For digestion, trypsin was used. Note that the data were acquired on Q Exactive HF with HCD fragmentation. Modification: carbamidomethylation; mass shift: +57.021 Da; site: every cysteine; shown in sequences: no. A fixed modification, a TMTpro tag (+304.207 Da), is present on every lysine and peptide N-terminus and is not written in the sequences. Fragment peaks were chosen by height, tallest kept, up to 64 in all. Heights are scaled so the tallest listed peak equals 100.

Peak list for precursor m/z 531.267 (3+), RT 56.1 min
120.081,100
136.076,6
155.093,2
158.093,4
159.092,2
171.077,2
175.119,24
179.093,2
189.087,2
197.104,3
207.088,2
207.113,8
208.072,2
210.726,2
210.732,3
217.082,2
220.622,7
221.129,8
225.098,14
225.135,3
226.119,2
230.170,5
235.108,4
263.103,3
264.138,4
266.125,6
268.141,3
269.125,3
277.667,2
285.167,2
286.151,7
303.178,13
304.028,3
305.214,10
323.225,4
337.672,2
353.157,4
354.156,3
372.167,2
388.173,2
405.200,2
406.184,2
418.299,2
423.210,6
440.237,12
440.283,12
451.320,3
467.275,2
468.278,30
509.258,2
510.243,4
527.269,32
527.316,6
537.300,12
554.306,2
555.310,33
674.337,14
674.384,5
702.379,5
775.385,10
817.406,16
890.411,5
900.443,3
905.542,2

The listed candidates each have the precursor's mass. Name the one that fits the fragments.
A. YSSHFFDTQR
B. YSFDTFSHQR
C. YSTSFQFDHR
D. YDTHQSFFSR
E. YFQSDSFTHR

Best fit: B

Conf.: high, 99%
Explained peaks:
- 120.081: imm(F)
- 136.076: imm(Y)
- 158.093: y1-NH3
- 175.119: y1
- 189.087: internal DT-CO
- 197.104: internal SH-CO
- 207.088: internal SH-H2O
- 207.113: internal SF-CO
- 217.082: internal DT
- 220.622: y3(2+)
- 225.098: internal SH
- 235.108: internal SF
- 263.103: internal FD
- 264.138: y4(2+)
- 266.125: internal HQ
- 285.167: y2-H2O
- 286.151: y2-NH3
- 303.178: y2
- 305.214: intact tag
- 337.672: y5(2+)
- 353.157: internal SHQ
- 354.156: internal FSH-H2O
- 372.167: internal FSH
- 423.210: y3-NH3
- 440.237: y3
- 440.283: a1
- 468.278: b1
- 509.258: y4-H2O
- 510.243: y4-NH3
- 527.269: y4
- 527.316: a2
- 537.300: b2-H2O
- 555.310: b2
- 674.337: y5
- 674.384: a3
- 702.379: b3
- 775.385: y6
- 817.406: b4
- 890.411: y7
- 900.443: b5-H2O